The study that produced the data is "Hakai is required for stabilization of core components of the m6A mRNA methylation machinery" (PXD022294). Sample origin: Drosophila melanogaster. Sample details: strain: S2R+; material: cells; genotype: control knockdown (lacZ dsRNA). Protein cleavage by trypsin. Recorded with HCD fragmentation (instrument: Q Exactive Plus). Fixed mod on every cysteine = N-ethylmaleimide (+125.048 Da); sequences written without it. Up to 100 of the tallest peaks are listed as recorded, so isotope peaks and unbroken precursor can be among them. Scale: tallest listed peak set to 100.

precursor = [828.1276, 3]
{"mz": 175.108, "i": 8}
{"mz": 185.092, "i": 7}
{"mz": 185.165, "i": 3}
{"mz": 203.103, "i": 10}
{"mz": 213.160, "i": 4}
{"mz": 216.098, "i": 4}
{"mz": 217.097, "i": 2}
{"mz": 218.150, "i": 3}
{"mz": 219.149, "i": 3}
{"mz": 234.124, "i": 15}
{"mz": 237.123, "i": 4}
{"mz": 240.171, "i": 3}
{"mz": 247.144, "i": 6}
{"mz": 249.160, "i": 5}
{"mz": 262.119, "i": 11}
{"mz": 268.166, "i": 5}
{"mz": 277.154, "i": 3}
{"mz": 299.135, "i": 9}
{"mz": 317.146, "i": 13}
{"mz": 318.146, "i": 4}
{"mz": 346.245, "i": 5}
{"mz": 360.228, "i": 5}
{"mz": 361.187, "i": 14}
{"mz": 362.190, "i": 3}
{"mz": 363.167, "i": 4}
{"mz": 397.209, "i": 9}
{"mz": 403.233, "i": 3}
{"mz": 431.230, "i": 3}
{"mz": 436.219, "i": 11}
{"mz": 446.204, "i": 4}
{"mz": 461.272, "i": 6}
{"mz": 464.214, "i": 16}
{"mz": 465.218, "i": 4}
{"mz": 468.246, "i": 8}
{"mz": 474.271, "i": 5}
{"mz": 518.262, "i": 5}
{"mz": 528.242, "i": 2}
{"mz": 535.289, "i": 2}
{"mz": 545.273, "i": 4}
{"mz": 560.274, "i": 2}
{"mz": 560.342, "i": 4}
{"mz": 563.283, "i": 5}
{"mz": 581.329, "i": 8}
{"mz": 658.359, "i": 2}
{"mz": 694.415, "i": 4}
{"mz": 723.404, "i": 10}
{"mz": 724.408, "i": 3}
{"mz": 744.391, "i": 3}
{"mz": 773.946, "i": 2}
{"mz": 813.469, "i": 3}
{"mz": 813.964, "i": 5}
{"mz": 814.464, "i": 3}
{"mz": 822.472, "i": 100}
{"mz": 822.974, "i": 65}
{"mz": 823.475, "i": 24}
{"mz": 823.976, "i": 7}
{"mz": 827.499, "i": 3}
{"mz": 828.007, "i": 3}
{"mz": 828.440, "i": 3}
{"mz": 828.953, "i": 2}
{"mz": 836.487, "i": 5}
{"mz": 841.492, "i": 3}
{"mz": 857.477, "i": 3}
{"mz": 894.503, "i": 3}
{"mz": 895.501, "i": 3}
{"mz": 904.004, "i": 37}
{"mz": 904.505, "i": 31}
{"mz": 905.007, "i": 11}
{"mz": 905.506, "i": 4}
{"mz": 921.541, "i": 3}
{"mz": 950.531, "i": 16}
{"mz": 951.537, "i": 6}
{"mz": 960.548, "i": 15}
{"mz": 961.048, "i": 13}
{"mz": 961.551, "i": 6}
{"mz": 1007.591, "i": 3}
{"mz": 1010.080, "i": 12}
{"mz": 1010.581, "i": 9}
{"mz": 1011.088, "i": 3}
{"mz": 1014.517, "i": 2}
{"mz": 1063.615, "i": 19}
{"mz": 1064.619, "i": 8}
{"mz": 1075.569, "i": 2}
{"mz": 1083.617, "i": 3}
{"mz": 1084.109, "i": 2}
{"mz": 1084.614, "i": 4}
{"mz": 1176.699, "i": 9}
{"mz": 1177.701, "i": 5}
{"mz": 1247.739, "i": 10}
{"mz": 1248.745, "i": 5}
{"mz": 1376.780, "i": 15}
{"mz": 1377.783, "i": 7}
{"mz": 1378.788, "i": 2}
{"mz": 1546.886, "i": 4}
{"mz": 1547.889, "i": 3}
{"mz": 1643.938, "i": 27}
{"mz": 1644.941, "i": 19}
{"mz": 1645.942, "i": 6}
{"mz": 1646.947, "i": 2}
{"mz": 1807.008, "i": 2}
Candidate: TTNFVLYPGIEAILNIYVDKAK 99%
Modified residues: none | Theoretical neutral mass: 2481.3519 Da | Error: +3.6 ppm | Bonds covered: 18 of 21 | Precursor neutral mass: 2481.361 Da
Peaks accounted for: 218.150 y2, 346.245 y3, 461.272 y4, 560.342 y5, 723.404 y6, 836.487 y7, 950.531 y8, 1063.615 y9, 1176.699 y10, 1247.739 y11, 1376.780 y12, 1546.886 y14, 773.946 y14++, 1643.938 y15, 822.472 y15++, 1807.008 y16, 904.004 y16++, 960.548 y17++, 1010.080 y18++, 1083.617 y19++, 203.103 b2, 317.146 b3, 464.214 b4, 563.283 b5, 813.469 y15-H2O++, 813.964 y15-NH3++, 185.092 b2-H2O, 299.135 b3-H2O, 446.204 b4-H2O, 545.273 b5-H2O, 658.359 b6-H2O, 175.108 a2, 436.219 a4, 535.289 a5, 185.165 int. VL-CO, 213.160 int. VL, 216.098 int. TN, 219.149 int. FV-CO, 234.124 int. NF-CO, 247.144 int. FV, 249.160 int. LY-CO, 262.119 int. NF, 268.166 int. PGI, 277.154 int. LY, 318.146 int. YPG, 360.228 int. FVL, 361.187 int. NFV, 363.167 int. TNF, 397.209 int. PGIE, 431.230 int. LYPG, 468.246 int. PGIEA, 474.271 int. NFVL, 581.329 int. PGIEAI, 362.190 int. NFV 13C, 465.218 b4 13C, 724.408 y6 13C, 814.464 y15-NH3++ 13C, 822.974 y15++ 13C, 823.475 y15++ 13C2, 823.976 y15++ 13C3, 904.505 y16++ 13C, 905.007 y16++ 13C2, 905.506 y16++ 13C3, 951.537 y8 13C, 961.048 y17++ 13C, 961.551 y17++ 13C2, 1010.581 y18++ 13C, 1011.088 y18++ 13C2, 1064.619 y9 13C, 1177.701 y10 13C, 1248.745 y11 13C, 1377.783 y12 13C, 1378.788 y12 13C2, 1547.889 y14 13C, 1644.941 y15 13C, 1645.942 y15 13C2, 1646.947 y15 13C3